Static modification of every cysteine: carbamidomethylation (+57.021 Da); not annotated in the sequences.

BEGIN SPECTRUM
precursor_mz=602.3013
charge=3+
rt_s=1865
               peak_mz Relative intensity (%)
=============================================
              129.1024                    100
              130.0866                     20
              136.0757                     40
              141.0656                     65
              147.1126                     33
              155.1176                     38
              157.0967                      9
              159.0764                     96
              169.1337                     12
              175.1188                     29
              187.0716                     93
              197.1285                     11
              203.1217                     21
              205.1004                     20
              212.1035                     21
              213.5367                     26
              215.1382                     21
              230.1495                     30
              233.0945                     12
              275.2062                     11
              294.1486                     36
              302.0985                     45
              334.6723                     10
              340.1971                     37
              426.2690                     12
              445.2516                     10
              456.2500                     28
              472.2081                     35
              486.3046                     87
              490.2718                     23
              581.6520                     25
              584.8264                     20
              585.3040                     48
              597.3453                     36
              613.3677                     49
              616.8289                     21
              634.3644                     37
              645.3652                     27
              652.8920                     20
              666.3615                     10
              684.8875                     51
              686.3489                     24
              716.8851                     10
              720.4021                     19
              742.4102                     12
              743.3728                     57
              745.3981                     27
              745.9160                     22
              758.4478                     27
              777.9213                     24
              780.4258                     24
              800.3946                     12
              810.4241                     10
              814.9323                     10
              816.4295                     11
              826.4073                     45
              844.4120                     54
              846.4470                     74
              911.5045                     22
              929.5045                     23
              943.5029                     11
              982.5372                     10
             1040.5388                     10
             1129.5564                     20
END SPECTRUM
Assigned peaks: [(129.1024, "y_1-18"), (159.0764, "a_2"), (187.0716, "b_2"), (684.8875, "y_13-64(2+)"), (302.0985, "b_3"), (634.3644, "y_12-64(2+)"), (294.1486, "y_2"), (147.1126, "y_1"), (230.1495, "y_2-64"), (490.2718, "y_4"), (911.5045, "y_9-64"), (616.8289, "y_11(2+)"), (584.8264, "y_11-64(2+)"), (130.0866, "y_1-17"), (426.2690, "y_4-64"), (666.3615, "y_12(2+)"), (716.8851, "y_13(2+)")]
Putative peptide: GEDATVTRPAVAM[Oxidation]PVM[Oxidation]K (prob. 99%)
Mods: oxidation on M13 and oxidation on M16
Calculated monoisotopic mass: 1803.8859 Da
Precursor mass error: -2.1 ppm
Matched intensity: 34%
Stretches of unproven order: G1-E2, T7-M13, P14-V15

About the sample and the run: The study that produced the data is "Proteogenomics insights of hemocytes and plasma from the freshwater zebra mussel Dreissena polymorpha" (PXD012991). The biological source of the sample is Dreissena polymorpha. Protease used: trypsin. Instrument of acquisition: Q Exactive.